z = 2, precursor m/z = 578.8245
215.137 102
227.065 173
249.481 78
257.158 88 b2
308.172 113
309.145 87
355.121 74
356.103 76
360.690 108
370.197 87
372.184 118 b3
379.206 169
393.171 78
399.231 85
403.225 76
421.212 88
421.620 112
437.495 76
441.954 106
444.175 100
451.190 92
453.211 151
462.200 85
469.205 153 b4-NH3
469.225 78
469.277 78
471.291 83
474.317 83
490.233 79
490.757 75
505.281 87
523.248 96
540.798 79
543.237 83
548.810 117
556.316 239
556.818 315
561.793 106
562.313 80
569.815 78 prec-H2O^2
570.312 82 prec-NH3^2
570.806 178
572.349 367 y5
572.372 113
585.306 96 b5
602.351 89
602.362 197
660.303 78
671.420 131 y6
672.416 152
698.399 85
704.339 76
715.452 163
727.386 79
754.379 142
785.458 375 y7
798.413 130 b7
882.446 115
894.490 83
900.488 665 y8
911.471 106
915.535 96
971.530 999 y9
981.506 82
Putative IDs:
#1 [Carbamidomethyl]-KADNVVNIAR, 80%
#2 K[Carbamidomethyl]ADNVVNIAR, 10%
Positional isomers that this scan does not fully resolve.
Protein: Nuclear pore complex protein Nup205 (NUP205, Q92621)
Location: 892-901
Species: Homo sapiens

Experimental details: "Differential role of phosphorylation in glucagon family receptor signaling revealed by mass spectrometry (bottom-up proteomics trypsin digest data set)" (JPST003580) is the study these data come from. Taxonomy: Homo sapiens. The protease here was trypsin.